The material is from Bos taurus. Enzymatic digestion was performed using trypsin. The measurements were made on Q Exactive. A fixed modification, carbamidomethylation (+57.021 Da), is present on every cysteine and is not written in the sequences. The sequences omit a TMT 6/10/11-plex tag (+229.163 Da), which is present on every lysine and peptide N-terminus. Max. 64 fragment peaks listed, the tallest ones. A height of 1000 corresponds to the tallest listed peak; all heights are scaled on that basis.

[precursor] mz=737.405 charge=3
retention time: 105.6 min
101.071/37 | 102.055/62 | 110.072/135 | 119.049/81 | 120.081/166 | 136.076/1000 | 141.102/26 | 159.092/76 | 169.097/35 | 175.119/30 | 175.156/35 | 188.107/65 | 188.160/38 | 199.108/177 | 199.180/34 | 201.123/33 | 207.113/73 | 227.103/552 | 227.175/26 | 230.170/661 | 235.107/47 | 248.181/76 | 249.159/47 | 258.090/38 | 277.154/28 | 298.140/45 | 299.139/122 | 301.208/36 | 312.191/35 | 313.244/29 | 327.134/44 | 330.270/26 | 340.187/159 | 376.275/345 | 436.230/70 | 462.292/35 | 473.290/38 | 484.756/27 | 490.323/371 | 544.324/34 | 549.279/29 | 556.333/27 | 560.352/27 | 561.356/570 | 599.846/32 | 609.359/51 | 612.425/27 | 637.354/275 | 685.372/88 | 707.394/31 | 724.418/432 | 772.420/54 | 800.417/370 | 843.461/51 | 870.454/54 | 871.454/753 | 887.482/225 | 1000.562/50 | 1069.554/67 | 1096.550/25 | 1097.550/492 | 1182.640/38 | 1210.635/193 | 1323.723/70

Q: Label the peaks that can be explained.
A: 376.275: y1, 490.323: y2, 561.356: y3, 724.418: y4, 887.482: y5, 1000.562: y6, 637.354: b3, 800.417: b4, 871.454: b5, 1097.550: b7, 1210.635: b8, 1323.723: b9, 473.290: y2-17, 544.324: y3-17, 707.394: y4-17, 870.454: y5-17, 462.292: a2, 609.359: a3, 772.420: a4, 843.461: a5, 1069.554: a7, 1182.640: a8, 141.102: internal AP-28, 169.097: internal AP, 199.108: internal PE-28, 199.180: internal LL-28, 207.113: internal YA-28, 227.103: internal PE, 227.175: internal LL, 235.107: internal YA, 249.159: internal LY-28, 277.154: internal LY, 298.140: internal APE, 299.139: internal YY-28, 327.134: internal YY, 340.187: internal PEL, 102.055: imm. E, 120.081: imm. F, 136.076: imm. Y, 230.170: cleaved tag

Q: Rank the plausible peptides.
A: PYFYAPELLYYANK, probability 0.99